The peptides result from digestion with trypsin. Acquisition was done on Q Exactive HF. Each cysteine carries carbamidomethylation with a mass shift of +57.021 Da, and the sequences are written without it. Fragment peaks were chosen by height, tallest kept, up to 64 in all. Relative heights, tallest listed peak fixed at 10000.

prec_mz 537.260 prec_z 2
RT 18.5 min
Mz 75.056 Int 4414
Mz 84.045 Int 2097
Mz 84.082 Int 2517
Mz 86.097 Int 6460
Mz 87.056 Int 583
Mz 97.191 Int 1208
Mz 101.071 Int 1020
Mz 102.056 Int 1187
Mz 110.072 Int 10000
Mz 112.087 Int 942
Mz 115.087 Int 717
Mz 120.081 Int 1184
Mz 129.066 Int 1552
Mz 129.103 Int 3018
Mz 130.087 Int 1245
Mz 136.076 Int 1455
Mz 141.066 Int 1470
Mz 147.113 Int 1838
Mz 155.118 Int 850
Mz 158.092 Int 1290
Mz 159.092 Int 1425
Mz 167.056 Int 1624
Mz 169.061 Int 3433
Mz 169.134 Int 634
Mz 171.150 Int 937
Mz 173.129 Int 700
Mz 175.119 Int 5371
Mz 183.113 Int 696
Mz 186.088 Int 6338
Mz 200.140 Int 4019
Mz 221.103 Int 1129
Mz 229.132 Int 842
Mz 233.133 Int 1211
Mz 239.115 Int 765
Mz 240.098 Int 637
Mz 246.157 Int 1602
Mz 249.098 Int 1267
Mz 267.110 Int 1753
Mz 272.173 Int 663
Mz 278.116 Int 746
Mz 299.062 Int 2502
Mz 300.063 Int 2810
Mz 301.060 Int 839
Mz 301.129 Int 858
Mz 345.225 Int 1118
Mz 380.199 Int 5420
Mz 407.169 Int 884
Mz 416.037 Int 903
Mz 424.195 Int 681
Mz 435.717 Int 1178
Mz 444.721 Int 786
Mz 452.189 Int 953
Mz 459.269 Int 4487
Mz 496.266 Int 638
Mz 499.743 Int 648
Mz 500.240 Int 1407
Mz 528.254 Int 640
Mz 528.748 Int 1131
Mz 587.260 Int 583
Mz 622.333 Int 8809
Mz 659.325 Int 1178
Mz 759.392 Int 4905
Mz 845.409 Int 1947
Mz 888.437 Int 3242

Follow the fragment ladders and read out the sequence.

Charge 2+ and m/z 537.260 put the neutral mass of the precursor at 1072.505 Da.

y ladder (C-terminus first), start = water + proton (19.018):
y1 175.119: +156.101 = R
y2 246.157: +71.038 = A
y3 345.225: +99.068 = V
y4 459.269: +114.044 = N
y5 622.333: +163.064 = Y
y6 759.392: +137.059 = H
y7 888.437: +129.045 = E
Between the last y ion and the whole peptide (MH+): 185.08 = possibly A + N, or G + Q (order not shown)

b ladder as read from the N-terminus, with a proton (1.007) as the base:
b2 186.088: +185.081 = possibly A + N, or G + Q (order not shown)
b4 452.189: +266.101 = possibly E + H (order not shown)

These singly charged ions give only part of the sequence: [gap 185.081]EHYNVAR.

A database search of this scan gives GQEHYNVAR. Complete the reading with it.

- GQ: calculated 185.080, observed 185.081
Its calculated mass is 1072.505 Da, and the precursor gives 1072.505.

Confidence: 0.99
Annotation:
mz,ion
84.045,imm(E-H2O)
87.056,imm(N)
101.071,imm(Q)
102.056,imm(E)
110.072,imm(H)
112.087,imm(R-NH3)
136.076,imm(Y)
158.092,a2
169.061,b2-NH3
175.119,y1
186.088,b2
229.132,y2-NH3
239.115,internal EH-CO
246.157,y2
249.098,internal EH-H2O
267.110,internal EH
278.116,internal YN
301.129,internal HY
345.225,y3
380.199,y6 2+
424.195,a4
435.717,y7-H2O 2+
444.721,y7 2+
452.189,b4
459.269,y4
499.743,y8-H2O 2+
500.240,y8-NH3 2+
528.254,prec-H2O 2+
528.748,prec-NH3 2+
622.333,y5
759.392,y6
888.437,y7